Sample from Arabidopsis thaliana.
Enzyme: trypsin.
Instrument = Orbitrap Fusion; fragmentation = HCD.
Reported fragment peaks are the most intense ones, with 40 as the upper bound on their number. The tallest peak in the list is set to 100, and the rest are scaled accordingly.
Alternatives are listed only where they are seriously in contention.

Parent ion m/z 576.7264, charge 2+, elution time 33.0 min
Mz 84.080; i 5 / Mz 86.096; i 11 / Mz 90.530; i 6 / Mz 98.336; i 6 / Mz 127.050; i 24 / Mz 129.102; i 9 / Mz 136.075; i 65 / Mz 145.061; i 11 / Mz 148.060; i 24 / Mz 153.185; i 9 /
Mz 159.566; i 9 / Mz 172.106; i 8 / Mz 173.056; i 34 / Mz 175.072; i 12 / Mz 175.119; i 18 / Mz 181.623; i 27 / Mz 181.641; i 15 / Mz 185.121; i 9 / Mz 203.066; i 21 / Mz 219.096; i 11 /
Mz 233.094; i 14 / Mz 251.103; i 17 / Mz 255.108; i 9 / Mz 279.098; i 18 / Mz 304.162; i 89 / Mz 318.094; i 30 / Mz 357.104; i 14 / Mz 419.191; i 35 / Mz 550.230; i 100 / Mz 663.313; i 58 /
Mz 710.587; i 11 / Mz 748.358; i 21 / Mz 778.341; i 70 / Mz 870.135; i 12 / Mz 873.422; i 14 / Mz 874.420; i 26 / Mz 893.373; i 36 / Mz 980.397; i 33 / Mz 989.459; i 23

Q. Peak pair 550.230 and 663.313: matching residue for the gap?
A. gap=113.083; residue=leucine or isoleucine (L/I); residue mass=113.084

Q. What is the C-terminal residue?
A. Arginine (R)

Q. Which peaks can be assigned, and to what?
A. y1 at 175.119, y2 at 304.162, y3 at 419.191, y4 at 550.230, y5 at 663.313, y6 at 778.341, y7 at 893.373, y8 at 980.397, b2 at 173.056, b4-H2O at 357.104, a2 at 145.061, int(DS-CO) at 175.072, int(DS) at 203.066, int(DSD) at 318.094, immonium L/I at 86.096

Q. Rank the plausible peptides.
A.
* GDSDDIMDER, 99%

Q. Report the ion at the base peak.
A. At m/z 550.230 the ion is y4, which denotes the last 4 residues (MDER), charge 1+.

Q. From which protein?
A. Transducin/WD40 repeat-like superfamily protein (TWD40-2, F4KIH8), residues 831 to 840 (not unique: other genes encoding it, 6).